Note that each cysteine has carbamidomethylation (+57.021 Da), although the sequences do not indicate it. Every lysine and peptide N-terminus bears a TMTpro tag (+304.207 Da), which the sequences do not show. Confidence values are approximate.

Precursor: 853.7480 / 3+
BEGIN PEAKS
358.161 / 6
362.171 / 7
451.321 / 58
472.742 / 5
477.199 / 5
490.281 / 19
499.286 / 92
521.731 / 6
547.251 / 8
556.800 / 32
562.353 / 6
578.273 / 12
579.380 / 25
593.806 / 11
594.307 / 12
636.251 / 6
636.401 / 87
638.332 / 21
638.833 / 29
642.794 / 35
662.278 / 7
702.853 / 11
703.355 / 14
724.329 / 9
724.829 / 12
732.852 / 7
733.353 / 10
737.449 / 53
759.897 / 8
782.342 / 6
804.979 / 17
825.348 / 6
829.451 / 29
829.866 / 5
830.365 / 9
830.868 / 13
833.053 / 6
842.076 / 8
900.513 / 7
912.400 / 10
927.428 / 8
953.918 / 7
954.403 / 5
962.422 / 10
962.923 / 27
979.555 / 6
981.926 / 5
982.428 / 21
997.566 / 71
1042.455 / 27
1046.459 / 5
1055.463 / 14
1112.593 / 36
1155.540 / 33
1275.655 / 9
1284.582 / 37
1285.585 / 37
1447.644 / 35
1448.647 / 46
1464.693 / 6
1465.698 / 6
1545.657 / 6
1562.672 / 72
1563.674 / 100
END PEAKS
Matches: {"NNNS(+79.97)IDLEYDPYTGQK": "very strong, 99%"}
Modifications: phosphorylation on S4
Theoretical neutral mass: 2558.2187 Da
Cleavages seen: 11 of 15
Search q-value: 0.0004
Protein: Uncharacterized protein (PF3D7_1036900, A0A143ZYL5)
Protein positions: 517-532
Observed mass: 2558.222 Da
Residues whose order the peaks leave open: N1-I5
Interpreted peaks: 451.32 (y1+); 579.38 (y2+); 636.40 (y3+); 737.45 (y4+); 900.51 (y5+); 997.57 (y6+); 499.29 (y6++); 1112.59 (y7+); 556.80 (y7++); 1275.66 (y8+); 638.33 (y8++); 702.85 (y9++); 927.43 (b5+); 1042.46 (b6+); 1155.54 (b7+); 1284.58 (b8+); 1447.64 (b9+); 1562.67 (b10+); 562.35 (y2-NH3+); 979.56 (y6-H2O+); 490.28 (y6-H2O++); 829.45 (b5-H3PO4+); 1464.69 (b10-H3PO4+); 1545.66 (b10-NH3+); 358.16 (internal-DLE); 362.17 (internal-PYT); 477.20 (internal-DPYT); 547.25 (internal-PYTGQ); 638.83 (y8++ M+1); 703.36 (y9++ M+1); 1285.59 (b8+ M+1); 1448.65 (b9+ M+1); 1465.70 (b10-H3PO4+ M+1); 1563.67 (b10+ M+1)

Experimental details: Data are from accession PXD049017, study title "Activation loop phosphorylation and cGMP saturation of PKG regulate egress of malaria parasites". Source species: Plasmodium falciparum 3D7. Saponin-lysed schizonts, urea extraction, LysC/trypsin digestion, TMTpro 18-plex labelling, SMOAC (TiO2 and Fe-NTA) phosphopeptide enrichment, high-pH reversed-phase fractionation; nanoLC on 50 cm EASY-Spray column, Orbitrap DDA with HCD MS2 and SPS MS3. The proteins had been digested by trypsin. Data were collected with CID fragmentation on Orbitrap Eclipse.